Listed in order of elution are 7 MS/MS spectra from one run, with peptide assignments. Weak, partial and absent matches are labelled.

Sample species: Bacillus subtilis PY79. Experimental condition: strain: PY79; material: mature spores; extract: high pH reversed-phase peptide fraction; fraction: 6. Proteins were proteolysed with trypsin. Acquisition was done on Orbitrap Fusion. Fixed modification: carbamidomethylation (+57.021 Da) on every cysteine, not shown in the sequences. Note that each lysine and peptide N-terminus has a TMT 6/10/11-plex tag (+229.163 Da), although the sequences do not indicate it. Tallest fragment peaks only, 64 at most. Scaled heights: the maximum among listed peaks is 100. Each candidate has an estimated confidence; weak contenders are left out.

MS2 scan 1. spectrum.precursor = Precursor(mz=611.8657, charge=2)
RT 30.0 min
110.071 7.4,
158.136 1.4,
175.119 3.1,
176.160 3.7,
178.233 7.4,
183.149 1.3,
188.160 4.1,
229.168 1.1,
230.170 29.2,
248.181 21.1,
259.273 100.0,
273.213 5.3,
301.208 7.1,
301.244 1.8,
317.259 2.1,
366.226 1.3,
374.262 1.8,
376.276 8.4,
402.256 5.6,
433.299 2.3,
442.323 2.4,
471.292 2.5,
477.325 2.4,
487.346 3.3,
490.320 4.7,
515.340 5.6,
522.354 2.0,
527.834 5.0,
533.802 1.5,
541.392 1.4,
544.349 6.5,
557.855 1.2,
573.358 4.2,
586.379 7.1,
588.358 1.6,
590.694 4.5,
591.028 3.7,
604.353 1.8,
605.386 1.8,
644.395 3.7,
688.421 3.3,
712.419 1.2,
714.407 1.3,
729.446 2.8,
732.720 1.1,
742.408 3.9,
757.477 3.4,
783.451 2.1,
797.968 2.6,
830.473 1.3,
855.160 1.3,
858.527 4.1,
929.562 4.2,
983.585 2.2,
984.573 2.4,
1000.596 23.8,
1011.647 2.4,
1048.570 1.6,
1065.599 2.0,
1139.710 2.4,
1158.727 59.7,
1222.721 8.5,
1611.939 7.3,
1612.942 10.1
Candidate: ATLAM[+15.9949]NK
Certainty: fairly high
Modified residues: oxidation on M5 | Source protein: Magnesium transporter MgtE (mgtE, O34442) | Measured neutral mass: 1221.717 Da
Peak identities: 230.170: cleaved tag; 1222.721: prec; 376.276: y1; 586.379: b4; 301.208: b1; 402.256: b2; 515.340: b3; 273.213: a1; 490.320: y2; 573.358: y3-CH4SO; 858.527: y6-CH4SO; 644.395: y4-CH4SO; 757.477: y5-CH4SO; 487.346: a3; 374.262: a2

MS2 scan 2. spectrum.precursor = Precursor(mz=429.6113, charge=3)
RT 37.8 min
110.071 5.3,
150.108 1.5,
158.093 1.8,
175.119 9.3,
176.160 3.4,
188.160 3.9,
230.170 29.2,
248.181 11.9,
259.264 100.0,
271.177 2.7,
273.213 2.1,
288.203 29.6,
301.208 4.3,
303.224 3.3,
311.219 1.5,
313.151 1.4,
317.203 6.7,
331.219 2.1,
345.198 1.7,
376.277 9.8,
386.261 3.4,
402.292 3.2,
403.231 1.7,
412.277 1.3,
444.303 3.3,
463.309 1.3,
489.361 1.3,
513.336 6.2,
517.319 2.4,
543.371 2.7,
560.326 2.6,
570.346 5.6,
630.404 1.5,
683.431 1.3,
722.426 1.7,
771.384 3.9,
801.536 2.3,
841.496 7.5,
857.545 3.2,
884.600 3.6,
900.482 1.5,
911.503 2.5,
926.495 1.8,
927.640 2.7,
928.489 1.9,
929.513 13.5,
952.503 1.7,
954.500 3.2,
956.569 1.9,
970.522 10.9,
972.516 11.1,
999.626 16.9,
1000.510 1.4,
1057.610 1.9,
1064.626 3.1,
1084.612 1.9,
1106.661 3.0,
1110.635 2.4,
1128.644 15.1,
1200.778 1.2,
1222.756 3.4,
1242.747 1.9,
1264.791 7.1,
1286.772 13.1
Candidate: SIPKDLR
Certainty: medium
Measured neutral mass: 1285.812 Da
Peak identities: 288.203: y2; 230.170: cleaved tag; 999.626: b5; 175.119: y1; 317.203: b1; 884.600: b4; 402.292: a2; 857.545: y5; 271.177: y2-NH3; 158.093: y1-NH3; 403.231: y3; 412.277: b2-H2O

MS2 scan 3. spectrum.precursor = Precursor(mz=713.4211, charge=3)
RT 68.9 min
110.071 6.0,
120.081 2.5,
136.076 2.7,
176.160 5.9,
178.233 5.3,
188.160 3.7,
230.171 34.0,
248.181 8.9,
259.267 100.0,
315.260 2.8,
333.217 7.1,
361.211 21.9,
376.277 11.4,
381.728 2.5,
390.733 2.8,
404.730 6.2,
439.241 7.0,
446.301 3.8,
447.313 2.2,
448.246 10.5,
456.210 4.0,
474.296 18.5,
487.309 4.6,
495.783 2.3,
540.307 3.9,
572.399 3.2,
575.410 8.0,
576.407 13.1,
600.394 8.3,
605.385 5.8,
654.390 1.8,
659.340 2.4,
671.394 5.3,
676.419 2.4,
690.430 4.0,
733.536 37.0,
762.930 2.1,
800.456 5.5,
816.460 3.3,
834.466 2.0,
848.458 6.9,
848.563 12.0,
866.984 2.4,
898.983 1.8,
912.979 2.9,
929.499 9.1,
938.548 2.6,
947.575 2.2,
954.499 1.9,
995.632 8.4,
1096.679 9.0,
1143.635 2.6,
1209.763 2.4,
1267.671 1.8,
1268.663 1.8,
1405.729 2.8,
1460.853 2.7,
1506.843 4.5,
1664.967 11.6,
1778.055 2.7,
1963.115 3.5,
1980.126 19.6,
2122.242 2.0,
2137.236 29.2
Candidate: MTPEQLAEYLKK
Certainty: very low
Also possible: MLPTQEITFNKK at M+1 - very low
Measured neutral mass: 2137.241 Da
Peak identities (top candidate): 733.536: y2; 230.171: cleaved tag; 361.211: b1; 376.277: y1; 929.499: b6; 333.217: a1; 605.385: y6^2; 1405.729: b10; 136.076: immonium Y; 1778.055: y11; 1209.763: y6

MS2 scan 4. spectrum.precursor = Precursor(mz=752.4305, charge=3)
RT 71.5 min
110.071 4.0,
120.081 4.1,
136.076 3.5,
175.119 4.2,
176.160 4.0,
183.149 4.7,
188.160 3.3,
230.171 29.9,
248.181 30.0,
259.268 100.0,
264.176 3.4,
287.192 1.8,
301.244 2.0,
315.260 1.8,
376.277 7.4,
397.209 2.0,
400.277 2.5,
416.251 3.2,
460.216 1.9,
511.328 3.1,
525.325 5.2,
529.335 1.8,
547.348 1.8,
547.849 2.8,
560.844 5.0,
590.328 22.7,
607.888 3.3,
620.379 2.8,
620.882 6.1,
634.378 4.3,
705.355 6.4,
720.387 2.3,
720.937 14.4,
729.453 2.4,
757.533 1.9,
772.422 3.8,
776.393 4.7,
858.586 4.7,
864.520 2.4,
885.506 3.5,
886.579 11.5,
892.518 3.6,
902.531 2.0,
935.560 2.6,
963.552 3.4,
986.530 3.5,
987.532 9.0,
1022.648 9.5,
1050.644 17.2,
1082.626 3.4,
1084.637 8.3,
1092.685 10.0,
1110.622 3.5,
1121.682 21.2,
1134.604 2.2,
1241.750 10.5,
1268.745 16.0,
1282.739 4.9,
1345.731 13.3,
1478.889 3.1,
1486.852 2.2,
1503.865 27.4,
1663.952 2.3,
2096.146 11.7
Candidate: no peptide assigned
Measured neutral mass: 2254.270 Da

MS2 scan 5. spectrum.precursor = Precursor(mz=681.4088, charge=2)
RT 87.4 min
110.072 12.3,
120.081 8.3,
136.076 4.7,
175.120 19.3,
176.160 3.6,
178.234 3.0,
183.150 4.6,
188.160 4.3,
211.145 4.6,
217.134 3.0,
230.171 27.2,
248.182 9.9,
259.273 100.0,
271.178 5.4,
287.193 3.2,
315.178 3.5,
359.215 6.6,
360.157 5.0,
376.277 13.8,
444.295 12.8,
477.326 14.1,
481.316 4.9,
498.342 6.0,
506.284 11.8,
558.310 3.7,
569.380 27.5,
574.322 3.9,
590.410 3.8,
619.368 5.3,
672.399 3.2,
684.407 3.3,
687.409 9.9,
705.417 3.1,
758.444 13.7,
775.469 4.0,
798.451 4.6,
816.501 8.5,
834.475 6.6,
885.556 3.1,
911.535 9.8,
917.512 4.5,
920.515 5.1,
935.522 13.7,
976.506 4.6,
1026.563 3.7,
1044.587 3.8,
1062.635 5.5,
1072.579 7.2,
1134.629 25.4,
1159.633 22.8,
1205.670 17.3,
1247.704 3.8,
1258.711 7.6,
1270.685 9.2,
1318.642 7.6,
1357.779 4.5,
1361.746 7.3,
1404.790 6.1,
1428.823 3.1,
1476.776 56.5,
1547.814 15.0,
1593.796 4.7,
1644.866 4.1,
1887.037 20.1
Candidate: GIASFVNGVLR
Certainty: low
Measured neutral mass: 1360.803 Da
Peak identities: 230.171: cleaved tag; 175.120: y1; 444.295: y4; 687.409: b5-H2O; 120.081: immonium F; 271.178: y2-NH3; 287.193: b1; 672.399: prec-H2O^2; 705.417: b5
Likely interfering peptide: NKDVEDVVATILNR [z=3] - 816.501: b3; 885.556: y8; 1159.633: b6; 1258.711: b7; 1357.779: b8

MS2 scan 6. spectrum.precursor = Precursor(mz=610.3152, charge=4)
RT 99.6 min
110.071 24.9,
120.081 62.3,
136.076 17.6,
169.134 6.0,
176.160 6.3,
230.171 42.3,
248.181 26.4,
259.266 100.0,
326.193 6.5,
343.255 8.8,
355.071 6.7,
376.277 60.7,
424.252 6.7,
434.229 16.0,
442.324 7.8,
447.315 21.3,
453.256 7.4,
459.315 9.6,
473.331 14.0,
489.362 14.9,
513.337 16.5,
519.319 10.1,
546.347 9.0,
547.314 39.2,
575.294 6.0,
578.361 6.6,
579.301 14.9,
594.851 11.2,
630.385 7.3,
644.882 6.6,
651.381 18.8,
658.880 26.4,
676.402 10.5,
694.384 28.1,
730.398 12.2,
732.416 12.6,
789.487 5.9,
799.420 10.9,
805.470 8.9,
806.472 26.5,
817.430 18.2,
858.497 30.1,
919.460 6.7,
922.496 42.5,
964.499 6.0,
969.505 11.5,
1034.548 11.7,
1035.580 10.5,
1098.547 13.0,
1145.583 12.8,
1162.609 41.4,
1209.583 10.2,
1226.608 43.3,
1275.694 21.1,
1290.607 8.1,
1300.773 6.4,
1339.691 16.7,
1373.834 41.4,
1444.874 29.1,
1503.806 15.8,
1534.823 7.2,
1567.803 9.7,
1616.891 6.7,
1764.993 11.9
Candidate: not identified
Measured neutral mass: 2437.232 Da

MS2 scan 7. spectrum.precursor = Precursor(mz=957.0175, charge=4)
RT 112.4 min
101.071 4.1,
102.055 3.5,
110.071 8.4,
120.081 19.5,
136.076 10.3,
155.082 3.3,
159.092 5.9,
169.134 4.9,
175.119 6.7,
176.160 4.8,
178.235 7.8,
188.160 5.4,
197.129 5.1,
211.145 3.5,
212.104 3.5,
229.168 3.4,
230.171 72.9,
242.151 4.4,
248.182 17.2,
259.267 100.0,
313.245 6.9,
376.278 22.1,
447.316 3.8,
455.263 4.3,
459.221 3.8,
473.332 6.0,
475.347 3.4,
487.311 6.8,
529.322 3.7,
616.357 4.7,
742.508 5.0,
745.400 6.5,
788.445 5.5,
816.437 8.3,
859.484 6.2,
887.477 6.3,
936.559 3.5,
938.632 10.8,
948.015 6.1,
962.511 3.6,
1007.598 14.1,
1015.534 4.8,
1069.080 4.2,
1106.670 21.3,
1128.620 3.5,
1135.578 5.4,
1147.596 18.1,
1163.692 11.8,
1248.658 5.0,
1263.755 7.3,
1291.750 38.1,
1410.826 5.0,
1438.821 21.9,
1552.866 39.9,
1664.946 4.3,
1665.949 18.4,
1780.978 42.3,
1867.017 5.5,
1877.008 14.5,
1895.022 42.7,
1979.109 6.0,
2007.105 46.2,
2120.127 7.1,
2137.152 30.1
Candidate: no reliable match
Measured neutral mass: 3824.041 Da